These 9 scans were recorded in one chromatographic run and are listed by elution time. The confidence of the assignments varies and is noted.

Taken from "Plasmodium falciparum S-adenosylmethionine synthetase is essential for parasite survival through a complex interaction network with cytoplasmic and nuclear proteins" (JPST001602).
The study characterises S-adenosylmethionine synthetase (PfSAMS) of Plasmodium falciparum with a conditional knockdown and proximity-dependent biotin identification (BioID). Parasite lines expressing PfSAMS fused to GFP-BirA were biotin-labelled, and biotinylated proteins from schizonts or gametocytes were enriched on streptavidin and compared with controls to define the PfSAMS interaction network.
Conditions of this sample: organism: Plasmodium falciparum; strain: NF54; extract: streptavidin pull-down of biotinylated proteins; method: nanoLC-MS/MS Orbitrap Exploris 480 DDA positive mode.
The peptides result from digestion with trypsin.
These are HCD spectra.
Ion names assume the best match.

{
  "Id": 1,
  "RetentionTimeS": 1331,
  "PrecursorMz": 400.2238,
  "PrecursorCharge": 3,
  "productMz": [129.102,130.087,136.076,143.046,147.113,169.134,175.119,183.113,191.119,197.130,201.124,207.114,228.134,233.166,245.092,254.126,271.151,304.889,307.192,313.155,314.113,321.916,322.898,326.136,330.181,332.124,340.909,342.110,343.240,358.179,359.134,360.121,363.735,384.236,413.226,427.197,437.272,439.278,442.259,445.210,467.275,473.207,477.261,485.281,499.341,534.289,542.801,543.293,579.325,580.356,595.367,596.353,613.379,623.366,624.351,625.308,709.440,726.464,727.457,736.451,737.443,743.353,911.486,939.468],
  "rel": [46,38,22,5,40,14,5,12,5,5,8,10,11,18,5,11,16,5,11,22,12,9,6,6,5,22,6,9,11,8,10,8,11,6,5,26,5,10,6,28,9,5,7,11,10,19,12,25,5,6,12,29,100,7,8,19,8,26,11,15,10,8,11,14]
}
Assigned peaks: y5 = 613.379, y1-18 = 129.102, y1 = 147.113, y1-17 = 130.087, y5-17 = 596.353, a4 = 445.210, y6 = 726.464, y9^2 = 543.293, y9-18^2 = 534.289, y5^2 = 307.192, y6^2 = 363.735, y3 = 343.240, y4 = 499.341, internal NRPV = 467.275, internal DN[Ammonia-loss]F = 360.121, internal N[Ammonia-loss]FI = 358.179, a2 = 201.124, y6-17 = 709.440, y8-17^2 = 477.261, b3 = 326.136, internal INR = 384.236, b4 = 473.207, y7^2 = 437.272
Best match: LDN[Ammonia-loss]FINRPVK [medium, 75%]

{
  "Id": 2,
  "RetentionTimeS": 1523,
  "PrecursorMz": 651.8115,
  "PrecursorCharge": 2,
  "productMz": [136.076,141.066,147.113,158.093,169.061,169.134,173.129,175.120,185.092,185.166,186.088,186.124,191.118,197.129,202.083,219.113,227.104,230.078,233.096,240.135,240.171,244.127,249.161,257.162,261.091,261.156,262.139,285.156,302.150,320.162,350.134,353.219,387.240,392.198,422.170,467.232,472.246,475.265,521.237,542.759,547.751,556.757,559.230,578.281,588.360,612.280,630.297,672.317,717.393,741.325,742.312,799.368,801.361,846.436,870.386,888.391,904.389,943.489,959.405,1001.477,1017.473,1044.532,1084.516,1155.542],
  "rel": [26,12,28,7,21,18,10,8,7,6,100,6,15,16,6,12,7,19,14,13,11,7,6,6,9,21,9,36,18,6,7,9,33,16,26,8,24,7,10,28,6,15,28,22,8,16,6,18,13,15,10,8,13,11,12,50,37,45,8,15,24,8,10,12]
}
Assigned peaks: b2 = 186.088, y7 = 904.389, b3 = 285.156, y1 = 147.113, Y immonium = 136.076, y8 = 1017.473, y2 = 261.156, b2-17 = 169.061, y5 = 612.280, y3 = 392.198, y6 = 741.325, internal YEG = 350.134, y2-17 = 244.127, a2 = 158.093, a3 = 257.162
Best match: ANVLYEGYMNK isolated at M+1 [fairly high, 90%]
Formula: C58H88N14O18S
Intensity explained: 35%
Residues the ladder does not order: A1-N2, G7-Y8

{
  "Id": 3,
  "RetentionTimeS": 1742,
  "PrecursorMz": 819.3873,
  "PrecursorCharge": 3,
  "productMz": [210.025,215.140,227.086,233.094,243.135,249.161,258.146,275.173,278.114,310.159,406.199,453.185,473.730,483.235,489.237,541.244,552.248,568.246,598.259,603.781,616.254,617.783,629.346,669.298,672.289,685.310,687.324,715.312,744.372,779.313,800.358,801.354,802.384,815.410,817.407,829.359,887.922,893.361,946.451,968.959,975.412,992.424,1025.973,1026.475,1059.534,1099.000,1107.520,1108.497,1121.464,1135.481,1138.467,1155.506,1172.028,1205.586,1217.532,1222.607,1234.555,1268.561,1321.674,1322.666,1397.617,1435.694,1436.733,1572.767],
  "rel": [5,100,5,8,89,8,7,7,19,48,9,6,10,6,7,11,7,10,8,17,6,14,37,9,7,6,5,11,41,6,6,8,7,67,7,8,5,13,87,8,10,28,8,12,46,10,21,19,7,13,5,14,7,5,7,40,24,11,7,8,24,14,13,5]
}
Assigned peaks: a2 = 215.140, b2 = 243.135, y6 = 946.451, y5 = 815.410, y7 = 1059.534, y4 = 744.372, y8 = 1222.607, y3 = 629.346, b10 = 1234.555, b11 = 1397.617, y16^2 = 1107.520, internal YN = 278.114, b10^2 = 617.783, y10 = 1435.694, b9 = 1135.481, y15^2 13C = 1026.475, internal ADK[Biotin] = 541.244, y16-17^2 = 1099.000, y6^2 = 473.730, b9^2 = 568.246, b3 = 406.199, y15^2 = 1025.973, y9 13C = 1322.666, y14^2 = 968.959, b10-17 = 1217.532, y2 = 275.173, y9 = 1321.674, y17^2 = 1172.028, internal MADK[Biotin] = 672.289, y2-17 = 258.146, internal NSHN = 453.185, y8-17 = 1205.586, y11 = 1572.767
Best match: LEYNYNSHNVYIMADK[Biotin]QK [fairly high, 90%]
Formula: C109H162N28O33S2
Precursor error: +4.1 ppm
Intensity explained: 71%
Residues the ladder does not order: Y5-S7, Q17-K18

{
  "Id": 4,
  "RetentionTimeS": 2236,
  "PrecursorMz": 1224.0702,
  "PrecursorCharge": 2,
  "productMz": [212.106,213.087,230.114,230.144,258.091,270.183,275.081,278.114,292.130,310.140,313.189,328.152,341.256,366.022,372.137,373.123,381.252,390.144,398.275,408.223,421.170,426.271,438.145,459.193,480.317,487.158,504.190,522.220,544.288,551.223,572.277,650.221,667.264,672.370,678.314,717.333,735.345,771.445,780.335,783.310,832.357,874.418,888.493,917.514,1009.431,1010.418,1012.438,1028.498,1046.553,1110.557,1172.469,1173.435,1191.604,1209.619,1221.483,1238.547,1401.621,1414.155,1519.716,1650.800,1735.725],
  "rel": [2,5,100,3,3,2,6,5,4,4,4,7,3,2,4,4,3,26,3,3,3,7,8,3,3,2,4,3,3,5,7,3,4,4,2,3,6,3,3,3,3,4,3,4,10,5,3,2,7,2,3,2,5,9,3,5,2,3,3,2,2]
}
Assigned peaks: y2 = 230.114, y3 = 390.144, b11 = 1209.619, internal YNC[Carbamidomethyl] = 438.145, b5 = 426.271, b10 = 1046.553, internal PET = 328.152, internal PETML = 572.277, internal NC[Carbamidomethyl] = 275.081, internal PETMLY = 735.345, internal YN = 278.114, y2-17 = 213.087, b11-18 = 1191.604, internal PET-18 = 310.140, y3-18 = 372.137, y3-17 = 373.123, internal GVGV = 313.189, y4 = 504.190, internal YQ = 292.130, b9 = 917.514, y8 = 1012.438, internal YQE = 421.170, internal PETM = 459.193, a5 = 398.275, internal TYQE = 522.220, y10-17 = 1221.483, b14-17 = 1519.716, b8-18 = 771.445, internal C[Carbamidomethyl]P = 258.091, y6 = 780.335, y5-17 = 650.221, b15-17 = 1650.800, y2-18 = 212.106, y4-17 = 487.158, b3 = 270.183
Best match: VLGVGVTYQEYPETMLYNC[Carbamidomethyl]PN [high, 99%]
Formula: C109H163N25O35S2
Precursor error: +3.0 ppm
Intensity explained: 76%
Residues the ladder does not order: V1-G3, V4-G5, V6-Q9, P12-E13, T14-M15, L16-Y17, P20-N21

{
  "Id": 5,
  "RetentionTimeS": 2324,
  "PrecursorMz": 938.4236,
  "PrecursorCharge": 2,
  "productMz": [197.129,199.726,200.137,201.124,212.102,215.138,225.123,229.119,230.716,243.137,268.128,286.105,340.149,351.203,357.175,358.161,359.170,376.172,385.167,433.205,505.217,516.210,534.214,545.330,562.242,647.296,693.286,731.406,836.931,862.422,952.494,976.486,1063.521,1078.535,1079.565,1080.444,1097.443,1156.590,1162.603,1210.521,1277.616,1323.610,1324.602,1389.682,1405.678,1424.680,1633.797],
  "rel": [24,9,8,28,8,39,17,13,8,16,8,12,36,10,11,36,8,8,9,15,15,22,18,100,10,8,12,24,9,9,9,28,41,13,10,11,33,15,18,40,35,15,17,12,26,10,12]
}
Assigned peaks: y10 = 1210.521, y9 = 1097.443, b5-18 = 534.214, y11 13C = 1324.602, y11 = 1323.610, y4 = 433.205, b3-18 = 286.105, y6 = 693.286, y12 = 1424.680, y5 = 562.242, b6-18 = 647.296
Best match: ESSFTILC[Carbamidomethyl]PFMEGNDK isolated at M+1 [fairly high, 90%]
Formula: C81H123N19O28S2
Intensity explained: 21%
Residues the ladder does not order: E1-F4, C8-F10, G13-K16

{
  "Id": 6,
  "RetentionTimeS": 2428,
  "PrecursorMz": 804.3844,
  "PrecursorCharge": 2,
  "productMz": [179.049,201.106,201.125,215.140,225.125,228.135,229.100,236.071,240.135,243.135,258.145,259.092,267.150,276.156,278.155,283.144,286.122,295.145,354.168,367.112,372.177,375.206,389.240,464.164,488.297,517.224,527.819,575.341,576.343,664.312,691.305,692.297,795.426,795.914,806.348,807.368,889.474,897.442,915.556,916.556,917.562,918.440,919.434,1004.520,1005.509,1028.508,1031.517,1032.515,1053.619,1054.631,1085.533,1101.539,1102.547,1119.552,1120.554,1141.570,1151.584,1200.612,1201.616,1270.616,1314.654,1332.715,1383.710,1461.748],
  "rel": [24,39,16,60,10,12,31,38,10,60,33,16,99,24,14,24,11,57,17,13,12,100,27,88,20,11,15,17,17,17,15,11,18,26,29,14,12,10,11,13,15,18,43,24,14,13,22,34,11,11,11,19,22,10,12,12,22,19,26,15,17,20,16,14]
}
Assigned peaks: y4 = 464.164, y2 = 236.071, y1 = 179.049, b9 = 1031.517, y3 = 367.112
Best match: DKNDILNFAIPMGC[Carbamidomethyl] [medium, 75%]

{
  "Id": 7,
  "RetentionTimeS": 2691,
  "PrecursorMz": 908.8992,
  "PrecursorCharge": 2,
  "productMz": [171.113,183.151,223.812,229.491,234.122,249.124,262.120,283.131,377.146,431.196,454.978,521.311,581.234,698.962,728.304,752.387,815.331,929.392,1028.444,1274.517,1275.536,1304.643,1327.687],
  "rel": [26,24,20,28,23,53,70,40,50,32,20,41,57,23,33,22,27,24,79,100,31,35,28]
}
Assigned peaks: b11 = 1274.517, b9 = 1028.444, b5 = 581.234, internal FT = 249.124, y2 = 283.131, b6 = 728.304, b7 = 815.331
Best match: DNDHVFSNVMDIFTY [high, 99%]
Formula: C81H113N19O27S
Precursor error: +3.5 ppm
Intensity explained: 44%
Residues the ladder does not order: D1-V5, N8-V9, M10-D11, I12-F13, T14-Y15

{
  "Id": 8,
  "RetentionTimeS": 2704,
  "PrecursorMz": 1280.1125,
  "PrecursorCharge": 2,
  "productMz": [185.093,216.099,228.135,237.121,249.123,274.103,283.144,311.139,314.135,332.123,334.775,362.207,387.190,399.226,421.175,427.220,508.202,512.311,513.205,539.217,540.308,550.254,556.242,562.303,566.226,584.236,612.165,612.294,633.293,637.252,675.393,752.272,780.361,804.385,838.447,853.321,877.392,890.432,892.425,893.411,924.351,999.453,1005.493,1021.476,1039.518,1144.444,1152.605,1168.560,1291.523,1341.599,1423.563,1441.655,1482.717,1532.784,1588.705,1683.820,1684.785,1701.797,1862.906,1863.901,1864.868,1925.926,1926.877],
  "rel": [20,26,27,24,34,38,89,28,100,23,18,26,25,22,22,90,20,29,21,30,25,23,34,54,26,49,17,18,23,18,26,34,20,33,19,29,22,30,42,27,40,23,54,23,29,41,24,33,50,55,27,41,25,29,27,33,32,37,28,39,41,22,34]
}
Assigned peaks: a2 = 283.144, b5 = 584.236, b16 = 1864.868, y17 13C = 1863.901, internal SDA = 274.103, b15 = 1701.797, a5 = 556.242, b15-18 = 1683.820, b15-17 = 1684.785, y14 = 1532.784, y17 = 1862.906, b2 = 311.139, b14 = 1588.705, b5-18 = 566.226, internal SGA = 216.099, internal SDAI = 387.190, y2 = 237.121, internal FSDA = 421.175, b4 = 513.205, b7-18 = 780.361
Best match: YFSDAITNDPLDHVLYSNLSGAF [fairly high, 90%]
Formula: C117H167N27O38
Precursor error: +5.4 ppm
Intensity explained: 32%
Residues the ladder does not order: Y1-F2, S3-D4, T7-D9, P10-V14, S17-G21, A22-F23

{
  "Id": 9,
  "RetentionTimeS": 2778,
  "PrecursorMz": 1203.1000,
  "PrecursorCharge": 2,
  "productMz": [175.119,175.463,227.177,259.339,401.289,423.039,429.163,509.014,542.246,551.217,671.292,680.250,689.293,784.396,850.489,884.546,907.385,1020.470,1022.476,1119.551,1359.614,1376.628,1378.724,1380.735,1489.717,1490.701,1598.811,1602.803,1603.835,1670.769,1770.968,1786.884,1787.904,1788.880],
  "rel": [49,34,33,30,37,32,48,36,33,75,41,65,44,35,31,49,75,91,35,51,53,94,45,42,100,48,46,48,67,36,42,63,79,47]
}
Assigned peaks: y12 = 1489.717, y11 = 1376.628, y8 = 1020.470, y7 = 907.385, y4 = 551.217, y5 = 680.250, y11-17 = 1359.614, y9 = 1119.551, y13 = 1602.803, b6 = 689.293, b6-18 = 671.292, internal LL = 227.177, b5-18 = 542.246
Best match: IESETELLIQEVINIEC[Carbamidomethyl]EDK isolated at M+1 [fairly high, 90%]
Formula: C102H170N24O40S
Intensity explained: 46%
Residues the ladder does not order: I1-E6, Q10-E11, N14-I15, C17-K20